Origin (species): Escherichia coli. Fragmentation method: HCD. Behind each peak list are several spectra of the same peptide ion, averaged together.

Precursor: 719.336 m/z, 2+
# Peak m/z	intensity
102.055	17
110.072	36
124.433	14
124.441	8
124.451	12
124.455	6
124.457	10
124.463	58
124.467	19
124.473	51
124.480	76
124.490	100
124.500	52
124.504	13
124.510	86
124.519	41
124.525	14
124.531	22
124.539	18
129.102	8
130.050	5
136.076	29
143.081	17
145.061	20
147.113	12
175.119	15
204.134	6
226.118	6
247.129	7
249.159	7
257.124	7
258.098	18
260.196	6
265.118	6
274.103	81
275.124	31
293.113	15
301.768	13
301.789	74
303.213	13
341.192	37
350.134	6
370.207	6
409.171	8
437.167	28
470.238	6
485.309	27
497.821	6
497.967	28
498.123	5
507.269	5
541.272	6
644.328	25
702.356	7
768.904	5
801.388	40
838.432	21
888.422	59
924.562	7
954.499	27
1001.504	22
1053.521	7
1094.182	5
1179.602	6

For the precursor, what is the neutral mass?
Evaluating 2 × (m/z − 1.00728) gives 1436.657 Da.

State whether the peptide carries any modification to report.
No modification to report.

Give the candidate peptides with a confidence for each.
1) SGEYISPYAEHGK: 99%

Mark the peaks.
mz,ion
147.113,y1
204.134,y2
341.192,y3
470.238,y4
541.272,y5
801.388,y7
888.422,y8
1001.504,y9
145.061,b2
274.103,b3
437.167,b4
129.102,y1-H2O
409.171,a4
350.134,internal-GEY
102.055,imm(E)
110.072,imm(H)
136.076,imm(Y)

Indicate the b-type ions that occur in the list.
b2, b3 and b4.

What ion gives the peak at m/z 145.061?
The ion at m/z 145.061 is b2, corresponding to the first 2 residues (SG), charge 1+.

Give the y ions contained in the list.
y1, y2, y3, y4, y5, y7, y8 and y9.

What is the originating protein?
Met repressor (metJ, P0A8U6), residues 5 to 17.